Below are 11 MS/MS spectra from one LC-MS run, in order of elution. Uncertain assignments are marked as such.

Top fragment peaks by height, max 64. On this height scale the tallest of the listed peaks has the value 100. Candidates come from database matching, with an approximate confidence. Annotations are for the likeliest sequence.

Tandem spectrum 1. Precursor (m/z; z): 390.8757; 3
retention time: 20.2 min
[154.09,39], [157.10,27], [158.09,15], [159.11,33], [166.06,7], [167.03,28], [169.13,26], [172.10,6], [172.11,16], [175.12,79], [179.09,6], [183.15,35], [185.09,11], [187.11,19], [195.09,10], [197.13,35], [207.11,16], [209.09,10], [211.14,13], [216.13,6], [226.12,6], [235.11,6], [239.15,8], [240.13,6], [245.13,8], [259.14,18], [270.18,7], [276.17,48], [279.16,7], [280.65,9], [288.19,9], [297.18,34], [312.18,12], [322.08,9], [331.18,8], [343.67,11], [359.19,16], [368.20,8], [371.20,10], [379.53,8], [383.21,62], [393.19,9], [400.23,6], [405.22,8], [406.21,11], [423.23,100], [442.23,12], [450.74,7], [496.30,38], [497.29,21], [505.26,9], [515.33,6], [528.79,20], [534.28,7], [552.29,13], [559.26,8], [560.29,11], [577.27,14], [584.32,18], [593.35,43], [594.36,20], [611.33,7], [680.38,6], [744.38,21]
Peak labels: y1-NH3 (172.11), y2-NH3 (259.14), y2 (276.17), y4 2+ (280.65), y3-H2O (405.22), y3-NH3 (406.21), y3 (423.23), y7-NH3 2+ (442.23), y7 2+ (450.74), y9 2+ (528.79), y4 (560.29), b6 (611.33), y6 (744.38)
Putative peptide: NGVRPSHFSR[Methyl]
Confidence in the match: moderate

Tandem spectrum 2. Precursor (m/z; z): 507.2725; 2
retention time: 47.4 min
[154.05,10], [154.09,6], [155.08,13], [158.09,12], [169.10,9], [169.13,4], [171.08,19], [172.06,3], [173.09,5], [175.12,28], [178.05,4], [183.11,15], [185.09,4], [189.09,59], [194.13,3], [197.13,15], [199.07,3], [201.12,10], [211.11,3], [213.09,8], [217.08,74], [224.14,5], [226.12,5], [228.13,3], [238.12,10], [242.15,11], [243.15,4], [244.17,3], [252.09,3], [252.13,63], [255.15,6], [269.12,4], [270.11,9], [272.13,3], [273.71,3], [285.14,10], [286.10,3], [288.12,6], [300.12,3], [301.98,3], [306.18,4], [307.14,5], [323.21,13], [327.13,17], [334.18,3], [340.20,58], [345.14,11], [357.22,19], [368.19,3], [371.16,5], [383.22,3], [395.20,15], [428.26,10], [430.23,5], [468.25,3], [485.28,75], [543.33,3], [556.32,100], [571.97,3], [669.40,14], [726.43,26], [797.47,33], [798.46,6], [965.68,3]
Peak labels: internal AP (169.10), a2 (189.09), b2-H2O (199.07), b2 (217.08), internal GAP (226.12), internal AGL (242.15), y5 2+ (243.15), b3-H2O (270.11), b3 (288.12), b4-H2O (327.13), y3-NH3 (340.20), b4 (345.14), y3 (357.22), y4 (428.26), y5-NH3 (468.25), y5 (485.28), y6 (556.32), y7 (669.40), y8 (726.43), y9 (797.47)
Putative peptide: SEAGLAGAPAR[Methyl]
Confidence in the match: weak

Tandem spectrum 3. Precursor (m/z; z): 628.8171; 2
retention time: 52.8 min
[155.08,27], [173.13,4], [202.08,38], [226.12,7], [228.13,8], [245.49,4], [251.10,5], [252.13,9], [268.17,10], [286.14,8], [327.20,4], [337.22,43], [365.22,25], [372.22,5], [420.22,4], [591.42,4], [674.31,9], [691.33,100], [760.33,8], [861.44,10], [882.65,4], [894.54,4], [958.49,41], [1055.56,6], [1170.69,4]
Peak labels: internal PG (155.08), b2 (202.08), internal PPG (252.13), internal PGI (268.17), internal PPGI (365.22), y4 (420.22), y7-NH3 (674.31), y7 (691.33), y9 (861.44), y10 (958.49)
Putative peptide: SNPPGIPSSGSSR[Methyl]
Confidence in the match: very weak

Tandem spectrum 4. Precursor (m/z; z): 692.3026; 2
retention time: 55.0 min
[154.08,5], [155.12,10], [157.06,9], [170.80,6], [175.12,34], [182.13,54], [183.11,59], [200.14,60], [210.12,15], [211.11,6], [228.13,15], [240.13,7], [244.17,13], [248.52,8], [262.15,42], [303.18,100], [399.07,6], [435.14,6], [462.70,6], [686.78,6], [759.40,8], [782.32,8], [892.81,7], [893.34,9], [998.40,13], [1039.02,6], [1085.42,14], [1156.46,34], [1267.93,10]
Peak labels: y1 (175.12), a2 (200.14), b2-H2O (210.12), b2-NH3 (211.11), b2 (228.13), y2 (303.18), y6 (782.32), y8 (998.40), y9 (1085.42), y10 (1156.46)
Putative peptide: QVASS[Formyl]TGFC[Carbamidomethyl]DQR
Confidence in the match: moderate
Could also be: QVASST[Formyl]GFC[Carbamidomethyl]DQR, very weak
Positional isomers that this scan does not fully resolve.

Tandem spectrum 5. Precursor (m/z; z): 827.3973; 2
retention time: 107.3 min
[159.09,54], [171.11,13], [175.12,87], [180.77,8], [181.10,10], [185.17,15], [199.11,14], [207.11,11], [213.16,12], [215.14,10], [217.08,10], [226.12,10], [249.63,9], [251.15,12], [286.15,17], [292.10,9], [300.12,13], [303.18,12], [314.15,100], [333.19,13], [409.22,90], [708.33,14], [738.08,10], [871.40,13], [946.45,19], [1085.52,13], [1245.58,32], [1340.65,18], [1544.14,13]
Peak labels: internal PT-CO (171.11), y1 (175.12), internal PT-H2O (181.10), internal PT (199.11), a2 (286.15), b2 (314.15), y3 (409.22), y6 (708.33), y7 (871.40), b8 (946.45), b11 (1245.58), y12 (1340.65)
Putative peptide: [Formyl]-ERPTSAIYPSDSFR
Confidence in the match: very weak

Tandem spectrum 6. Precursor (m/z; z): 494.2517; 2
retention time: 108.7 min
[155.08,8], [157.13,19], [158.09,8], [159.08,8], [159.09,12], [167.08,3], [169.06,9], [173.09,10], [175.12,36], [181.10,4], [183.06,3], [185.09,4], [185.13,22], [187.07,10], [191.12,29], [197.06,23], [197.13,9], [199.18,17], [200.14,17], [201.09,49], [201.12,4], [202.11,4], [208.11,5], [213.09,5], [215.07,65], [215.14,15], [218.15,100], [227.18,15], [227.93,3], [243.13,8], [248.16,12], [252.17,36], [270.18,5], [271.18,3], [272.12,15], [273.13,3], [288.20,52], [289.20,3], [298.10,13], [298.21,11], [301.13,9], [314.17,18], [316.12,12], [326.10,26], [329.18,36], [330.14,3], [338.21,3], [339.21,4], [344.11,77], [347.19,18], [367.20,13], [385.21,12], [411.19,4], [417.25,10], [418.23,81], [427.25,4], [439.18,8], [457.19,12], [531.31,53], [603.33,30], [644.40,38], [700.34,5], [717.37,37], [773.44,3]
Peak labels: internal IA-CO (157.13), internal AE-CO (173.09), internal IA (185.13), a2 (187.07), b2-H2O (197.06), internal LI-CO (199.18), y2-H2O (200.14), internal AE (201.09), y2-NH3 (201.12), b2 (215.07), internal EL-CO (215.14), y2 (218.15), internal LI (227.18), internal EL (243.13), internal AEA (272.12), internal LIA (298.21), internal AEL (314.17), a3 (316.12), b3-H2O (326.10), y3-H2O (329.18), b3 (344.11), y3 (347.19), internal IAEA (385.21), y4 (418.23), internal AELI (427.25), b4-H2O (439.18), b4 (457.19), y5 (531.31), y6 (644.40), y7 (773.44)
Putative peptide: [Formyl]-DAELIAEAK
Confidence in the match: moderate

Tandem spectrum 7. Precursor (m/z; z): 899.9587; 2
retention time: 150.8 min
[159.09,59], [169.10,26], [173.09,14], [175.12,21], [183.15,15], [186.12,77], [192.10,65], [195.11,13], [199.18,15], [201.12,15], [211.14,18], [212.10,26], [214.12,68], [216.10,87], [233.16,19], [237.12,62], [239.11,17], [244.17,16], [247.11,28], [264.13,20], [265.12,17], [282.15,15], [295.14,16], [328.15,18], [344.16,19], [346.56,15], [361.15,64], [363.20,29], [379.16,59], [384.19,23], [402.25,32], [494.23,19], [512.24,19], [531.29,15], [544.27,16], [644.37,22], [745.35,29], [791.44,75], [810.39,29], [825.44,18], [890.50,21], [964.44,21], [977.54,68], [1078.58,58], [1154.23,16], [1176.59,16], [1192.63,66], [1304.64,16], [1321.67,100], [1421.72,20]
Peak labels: y1 (175.12), internal NV-CO (186.12), internal NV (214.12), internal TN (216.10), a2 (237.12), b2-H2O (247.11), b2 (265.12), b3-H2O (361.15), b3 (379.16), y4 (531.29), y5 (644.37), y6 (791.44), y7 (890.50), y8 (977.54), y9 (1078.58), y10 (1192.63), y11-NH3 (1304.64), y11 (1321.67)
Putative peptide: YTNVENTSVFLE[Methyl]NVR
Confidence in the match: weak
Could also be: YTNVENTSVFLENVR[Methyl], very weak
Positional isomers that this scan does not fully resolve.

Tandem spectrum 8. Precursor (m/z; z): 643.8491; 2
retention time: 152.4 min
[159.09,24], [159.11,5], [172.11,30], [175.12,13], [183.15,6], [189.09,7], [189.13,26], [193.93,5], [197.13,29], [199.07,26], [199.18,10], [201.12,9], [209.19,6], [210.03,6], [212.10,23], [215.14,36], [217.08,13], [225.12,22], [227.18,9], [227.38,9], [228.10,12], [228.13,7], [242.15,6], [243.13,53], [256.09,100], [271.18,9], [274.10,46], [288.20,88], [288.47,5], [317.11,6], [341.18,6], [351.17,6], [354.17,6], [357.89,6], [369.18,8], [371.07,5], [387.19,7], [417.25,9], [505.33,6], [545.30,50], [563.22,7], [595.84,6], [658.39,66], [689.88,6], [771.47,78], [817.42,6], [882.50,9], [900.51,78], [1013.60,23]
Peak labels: y1-NH3 (172.11), internal SE-CO (189.09), y1 (189.13), internal SE-H2O (199.07), internal LL-CO (199.18), internal EL-CO (215.14), internal SE (217.08), internal EL-H2O (225.12), internal LL (227.18), internal EL (243.13), b3-H2O (256.09), y2-NH3 (271.18), b3 (274.10), y2 (288.20), b4-H2O (369.18), b4 (387.19), y3 (417.25), y4 (545.30), y5 (658.39), y6 (771.47), y7 (900.51), y8 (1013.60)
Putative peptide: GSELELLQEVR[Methyl]
Confidence in the match: strong

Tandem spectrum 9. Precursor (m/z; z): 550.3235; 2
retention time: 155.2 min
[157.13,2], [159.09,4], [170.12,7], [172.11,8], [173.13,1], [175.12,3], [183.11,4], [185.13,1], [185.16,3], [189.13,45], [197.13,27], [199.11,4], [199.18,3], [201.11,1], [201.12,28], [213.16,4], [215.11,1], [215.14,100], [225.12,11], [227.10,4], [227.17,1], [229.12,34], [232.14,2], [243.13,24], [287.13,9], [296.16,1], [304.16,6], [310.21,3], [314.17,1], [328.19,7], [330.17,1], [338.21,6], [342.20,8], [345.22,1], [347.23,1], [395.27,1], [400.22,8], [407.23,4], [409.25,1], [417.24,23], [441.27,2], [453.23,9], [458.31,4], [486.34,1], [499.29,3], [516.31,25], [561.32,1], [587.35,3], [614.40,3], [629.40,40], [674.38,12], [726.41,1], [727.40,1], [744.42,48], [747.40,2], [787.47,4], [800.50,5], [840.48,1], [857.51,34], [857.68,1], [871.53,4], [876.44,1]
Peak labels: y1-NH3 (172.11), internal LV-CO (185.16), y1 (189.13), internal II-CO (199.18), internal ID-CO (201.12), internal LV (213.16), a2 (215.14), b2-H2O (225.12), internal II (227.17), internal ID (229.12), b2 (243.13), y2-NH3 (287.13), y2 (304.16), internal DLV (328.19), b3-H2O (338.21), internal IID (342.20), y3-NH3 (400.22), y3 (417.24), internal IDLV (441.27), b4-H2O (453.23), y4-NH3 (499.29), y4 (516.31), y5 (629.40), y6-H2O (726.41), y6-NH3 (727.40), y6 (744.42), y7-NH3 (840.48), y7 (857.51)
Putative peptide: EIIDLVLDR[Methyl]
Confidence in the match: moderate
Could also be: EIIDLVLD[Methyl]R, very weak
Positional isomers that this scan does not fully resolve.

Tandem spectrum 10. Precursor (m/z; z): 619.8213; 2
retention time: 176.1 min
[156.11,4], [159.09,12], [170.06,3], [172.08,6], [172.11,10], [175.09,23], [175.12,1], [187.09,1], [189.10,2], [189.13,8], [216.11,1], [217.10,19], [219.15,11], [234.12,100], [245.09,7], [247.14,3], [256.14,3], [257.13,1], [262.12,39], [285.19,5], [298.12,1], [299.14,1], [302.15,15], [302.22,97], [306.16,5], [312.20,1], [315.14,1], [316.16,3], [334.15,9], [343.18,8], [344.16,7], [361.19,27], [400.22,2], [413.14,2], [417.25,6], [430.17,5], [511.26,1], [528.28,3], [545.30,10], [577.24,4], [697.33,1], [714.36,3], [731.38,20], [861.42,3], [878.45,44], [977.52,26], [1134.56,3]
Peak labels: imm W (159.09), y1-NH3 (172.11), y1 (189.13), internal FV-CO (219.15), a2 (234.12), b2-NH3 (245.09), internal FV (247.14), b2 (262.12), y2-NH3 (285.19), y2 (302.22), internal FW-CO (306.16), internal WQ (315.14), internal FW (334.15), b3-H2O (343.18), b3-NH3 (344.16), b3 (361.19), y3-NH3 (400.22), y3 (417.25), internal WQD (430.17), y4-NH3 (528.28), y4 (545.30), internal FWQD (577.24), y5-NH3 (714.36), y5 (731.38), y6-NH3 (861.42), y6 (878.45), y7 (977.52)
Putative peptide: NFVFWQDIR[Methyl]
Confidence in the match: strong

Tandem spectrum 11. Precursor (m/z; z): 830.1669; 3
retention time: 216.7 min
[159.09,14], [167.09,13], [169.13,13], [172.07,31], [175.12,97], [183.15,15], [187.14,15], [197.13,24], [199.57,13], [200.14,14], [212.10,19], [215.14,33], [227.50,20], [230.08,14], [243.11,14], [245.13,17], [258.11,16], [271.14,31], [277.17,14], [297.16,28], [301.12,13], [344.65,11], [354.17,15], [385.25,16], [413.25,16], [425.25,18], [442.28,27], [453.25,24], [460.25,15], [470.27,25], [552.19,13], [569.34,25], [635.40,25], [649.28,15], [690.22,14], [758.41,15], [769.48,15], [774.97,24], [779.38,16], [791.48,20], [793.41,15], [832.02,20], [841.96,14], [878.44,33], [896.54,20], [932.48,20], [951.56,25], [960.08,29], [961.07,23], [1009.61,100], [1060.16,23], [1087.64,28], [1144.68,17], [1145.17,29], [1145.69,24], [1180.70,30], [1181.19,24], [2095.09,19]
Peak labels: y1 (175.12), b2 (200.14), internal ANG (243.11), internal NGV (271.14), b3-NH3 (297.16), b4-NH3 (354.17), y3 (385.25), a5 (442.28), b5-NH3 (453.25), b5 (470.27), b6 (569.34), y14 2+ (774.97), y7-NH3 (791.48), y17-NH3 2+ (951.56), y17 2+ (960.08), y18 2+ (1009.61), y20 2+ (1087.64), y21 2+ (1144.68)
Putative peptide: KANGVVQELTLTLQALGLPRPLR picked at isotope +1
Confidence in the match: strong

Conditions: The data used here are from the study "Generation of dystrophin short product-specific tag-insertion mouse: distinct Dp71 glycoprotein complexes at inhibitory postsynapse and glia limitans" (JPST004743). Taxonomy: Mus musculus. The proteins had been digested by trypsin. These are HCD spectra acquired on Q Exactive.